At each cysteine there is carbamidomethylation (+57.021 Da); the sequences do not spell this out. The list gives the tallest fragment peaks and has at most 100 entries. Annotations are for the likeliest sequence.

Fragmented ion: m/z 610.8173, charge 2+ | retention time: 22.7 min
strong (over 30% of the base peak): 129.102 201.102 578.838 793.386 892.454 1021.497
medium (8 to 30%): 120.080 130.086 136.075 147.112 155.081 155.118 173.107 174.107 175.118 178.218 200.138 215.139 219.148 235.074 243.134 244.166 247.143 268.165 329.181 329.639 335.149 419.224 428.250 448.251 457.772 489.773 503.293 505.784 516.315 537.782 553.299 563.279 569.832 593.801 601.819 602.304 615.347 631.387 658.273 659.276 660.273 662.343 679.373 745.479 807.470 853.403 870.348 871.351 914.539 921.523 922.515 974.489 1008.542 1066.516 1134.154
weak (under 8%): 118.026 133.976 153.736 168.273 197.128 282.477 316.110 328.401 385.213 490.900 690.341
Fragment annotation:
y1 175.118
b2 200.138
b3 329.181
b4 428.250
y4 448.251
y5 563.279
precursor-NH3²⁺ 602.304
y6 662.343
y7 793.386
y8 892.454
y9 1021.497
Hits:
1. AKEVMVDATTR (0.99)
Modified residues: none
Precursor mass error: -2.5 ppm
Protein match: Efflux transporter, RND family, MFP subunit (Fjoh_2939, A5FFQ8)
Organism: Flavobacterium johnsoniae
Measured neutral mass: 1219.620 Da
Residues the ladder does not order: A1-K2, A8-T10

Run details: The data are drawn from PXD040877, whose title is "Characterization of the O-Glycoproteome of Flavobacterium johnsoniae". The biological material was derived from Flavobacterium johnsoniae UW101. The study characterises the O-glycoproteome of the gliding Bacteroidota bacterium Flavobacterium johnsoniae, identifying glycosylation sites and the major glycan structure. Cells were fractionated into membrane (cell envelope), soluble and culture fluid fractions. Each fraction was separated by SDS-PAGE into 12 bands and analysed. Experimental condition: strain: UW101; extract: SDS-PAGE gel bands, trypsin digest. Digestion enzyme: trypsin. Recorded on Orbitrap Fusion Lumos.